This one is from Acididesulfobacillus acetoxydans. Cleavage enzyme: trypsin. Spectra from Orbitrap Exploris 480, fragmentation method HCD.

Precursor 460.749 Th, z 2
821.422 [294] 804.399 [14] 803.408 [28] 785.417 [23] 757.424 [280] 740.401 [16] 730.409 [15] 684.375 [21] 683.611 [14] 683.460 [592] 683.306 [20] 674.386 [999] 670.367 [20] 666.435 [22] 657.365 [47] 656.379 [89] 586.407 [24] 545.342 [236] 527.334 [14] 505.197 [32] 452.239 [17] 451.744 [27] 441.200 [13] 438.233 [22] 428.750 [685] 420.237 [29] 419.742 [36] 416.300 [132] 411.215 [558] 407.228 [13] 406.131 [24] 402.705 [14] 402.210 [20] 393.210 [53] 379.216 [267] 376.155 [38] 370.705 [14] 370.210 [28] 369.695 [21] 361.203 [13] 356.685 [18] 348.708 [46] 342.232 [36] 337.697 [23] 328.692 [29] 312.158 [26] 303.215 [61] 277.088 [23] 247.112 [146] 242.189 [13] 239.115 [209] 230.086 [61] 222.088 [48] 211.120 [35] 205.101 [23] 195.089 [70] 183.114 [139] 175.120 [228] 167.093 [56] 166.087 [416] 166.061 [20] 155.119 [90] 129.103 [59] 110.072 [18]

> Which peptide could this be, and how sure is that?
VM[+15.9949]EELKR
Confidence: confident, 99%

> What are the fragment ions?
- 674.386: y5
- 428.750: precursor-CH4SO++
- 411.215: y6++
- 821.422: y6
- 757.424: y6-CH4SO
- 379.216: y6-CH4SO++
- 545.342: y4
- 175.120: y1
- 247.112: b2
- 183.114: b2-CH4SO
- 416.300: y3
- 656.379: y5-H2O
- 303.215: y2
- 657.365: y5-NH3
- 376.155: b3
- 505.197: b4
- 328.692: y5-H2O++
- 803.408: y6-H2O
- 451.744: precursor-H2O++
- 312.158: b3-CH4SO
- 406.131: internal M[+15.9949]EE
- 277.088: internal M[+15.9949]E
- 337.697: y5++
- 402.210: y6-H2O++
- 452.239: precursor-NH3++
- 402.705: y6-NH3++
- 527.334: y4-H2O
- 804.399: y6-NH3
- 441.200: b4-CH4SO
- 242.189: internal LK